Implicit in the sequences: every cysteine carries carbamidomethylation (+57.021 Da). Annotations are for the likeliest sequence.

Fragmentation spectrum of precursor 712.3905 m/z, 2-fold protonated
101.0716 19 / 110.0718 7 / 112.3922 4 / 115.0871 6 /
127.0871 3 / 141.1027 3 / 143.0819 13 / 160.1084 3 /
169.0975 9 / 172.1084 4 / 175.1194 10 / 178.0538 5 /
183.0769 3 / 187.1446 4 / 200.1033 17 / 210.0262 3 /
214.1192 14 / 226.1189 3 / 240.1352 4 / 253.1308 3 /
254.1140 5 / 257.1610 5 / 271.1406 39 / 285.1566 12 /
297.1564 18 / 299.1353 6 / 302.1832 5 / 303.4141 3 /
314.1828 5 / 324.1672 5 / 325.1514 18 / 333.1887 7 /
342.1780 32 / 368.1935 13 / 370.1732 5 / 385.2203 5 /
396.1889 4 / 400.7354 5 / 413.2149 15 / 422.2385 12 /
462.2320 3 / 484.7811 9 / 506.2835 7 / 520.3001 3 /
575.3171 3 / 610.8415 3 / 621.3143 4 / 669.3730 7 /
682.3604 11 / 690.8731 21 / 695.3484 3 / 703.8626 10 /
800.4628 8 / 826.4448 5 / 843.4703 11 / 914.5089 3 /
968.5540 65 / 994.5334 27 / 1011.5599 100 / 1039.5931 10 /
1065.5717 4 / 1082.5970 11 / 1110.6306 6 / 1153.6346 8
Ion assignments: 175.1194 -> y1 +R, 333.1887 -> y3 +SA, 462.2320 -> y4 +E, 575.3171 -> y5 +L, 843.4703 -> y7 +PK[+43.0058], 422.2385 -> y7++, 914.5089 -> y8 +A, 1011.5599 -> y9 +P, 506.2835 -> y9++, 1082.5970 -> y10 +A, 1153.6346 -> y11 +A, 143.0819 -> b2 +AA, 271.1406 -> b3 +Q, 342.1780 -> b4 +A, 413.2149 -> b5 +A, 826.4448 -> y7-NH3, 994.5334 -> y9-NH3, 1065.5717 -> y10-NH3, 253.1308 -> b3-H2O, 254.1140 -> b3-NH3, 324.1672 -> b4-H2O, 325.1514 -> b4-NH3, 396.1889 -> b5-NH3, 115.0871 -> a2, 314.1828 -> a4, 385.2203 -> a5, 141.1027 -> internal-AP-CO, 169.0975 -> internal-AP, 172.1084 -> internal-AQ-CO, 200.1033 -> internal-AQ, 240.1352 -> internal-AAP, 368.1935 -> internal-QAAP, 101.0716 -> immonium Q
Likeliest peptide: AAQAAPAPK[+43.0058]LESAR (90%)
Modified residues: carbamylation on K9; Monoisotopic mass: 1422.7579 Da; Intensity explained: 62%; Backbone bonds with an ion: 10 of 13; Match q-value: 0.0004; Protein's organism: Candidatus Nitrospira; Measured neutral mass: 1422.766 Da; Order not fixed by the main ion series: P8-K9, S12-A13

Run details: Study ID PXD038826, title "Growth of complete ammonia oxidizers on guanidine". This one is from Candidatus Nitrospira inopinata. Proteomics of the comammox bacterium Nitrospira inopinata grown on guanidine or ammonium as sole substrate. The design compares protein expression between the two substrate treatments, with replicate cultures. Cells lysed in urea/thiourea, reduced with DTT, alkylated with iodoacetamide, trypsin digested, desalted on C18 ZipTips; nanoLC-MS on Q Exactive HF, Orbitrap MS 350-1550 m/z at 120,000 resolution. Protein digestion was performed with trypsin. Peptides were fragmented with HCD and the spectra were recorded on Q Exactive HF.